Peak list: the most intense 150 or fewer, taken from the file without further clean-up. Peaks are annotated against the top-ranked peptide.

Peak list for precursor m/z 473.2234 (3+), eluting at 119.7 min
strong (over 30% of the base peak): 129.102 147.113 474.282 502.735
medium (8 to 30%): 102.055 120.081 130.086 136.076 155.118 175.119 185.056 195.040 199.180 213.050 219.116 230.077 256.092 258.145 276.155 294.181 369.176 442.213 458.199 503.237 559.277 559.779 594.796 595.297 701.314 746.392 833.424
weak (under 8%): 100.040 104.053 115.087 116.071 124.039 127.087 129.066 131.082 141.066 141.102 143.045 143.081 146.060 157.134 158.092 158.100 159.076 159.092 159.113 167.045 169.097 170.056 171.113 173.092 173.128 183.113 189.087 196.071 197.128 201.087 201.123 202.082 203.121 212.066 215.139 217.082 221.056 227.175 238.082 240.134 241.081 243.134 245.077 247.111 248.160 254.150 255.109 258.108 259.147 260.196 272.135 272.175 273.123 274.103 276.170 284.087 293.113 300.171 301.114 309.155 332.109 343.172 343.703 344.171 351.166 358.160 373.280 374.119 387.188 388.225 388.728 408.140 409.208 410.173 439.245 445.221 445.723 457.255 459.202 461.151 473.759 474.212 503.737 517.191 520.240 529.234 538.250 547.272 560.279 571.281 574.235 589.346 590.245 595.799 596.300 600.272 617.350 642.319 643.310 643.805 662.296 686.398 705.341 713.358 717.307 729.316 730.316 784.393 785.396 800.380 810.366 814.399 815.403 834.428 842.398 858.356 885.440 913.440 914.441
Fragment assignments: 129.102 y1-H2O; 502.735 y9^2; 147.113 y1; 230.077 b2; 594.796 y11^2; 503.237 y9^2 iso1; 130.086 y1-NH3; 102.055 Imm-E; 559.277 y10^2; 595.297 y11^2 iso1; 258.145 y2-H2O; 559.779 y10^2 iso1; 276.155 y2; 458.199 internal DRAD; 213.050 b2-NH3; 212.066 b2-H2O; 202.082 a2; 503.737 y9^2 iso2; 595.799 y11^2 iso2; 445.221 y8^2; 547.272 y5; 301.114 b3; 273.123 a3; 284.087 b3-NH3; 560.279 y10^2 iso2; 387.188 y3-H2O; 445.723 y8^2 iso1; 643.310 y12-NH3^2; 259.147 y2-H2O iso1; 459.202 internal DRAD iso1; 662.296 y6; 343.172 internal DRA; 258.108 internal ADA; 596.300 y11^2 iso3
Proposed peptide: DNALDRADAAEEK (almost certain)
Modifications: none | Bonds covered: 8 of 12 | Taxon: Brugia malayi
Probable second peptide in the scan: ISEDELLK [z=2] - 201.123 b2; 260.196 y2; 373.280 y3; 574.235 b5; 617.350 y5; 746.392 y6; 833.424 y7

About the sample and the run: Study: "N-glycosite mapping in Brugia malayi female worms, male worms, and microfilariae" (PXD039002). The sample was sourced from Brugia malayi. Sample conditions: material: whole worms; time: adult male; treatment: PNGase F deglycosylation in 18O water; extract: total tryptic peptides (no enrichment). The protease here was trypsin. The peptides were measured on Q Exactive.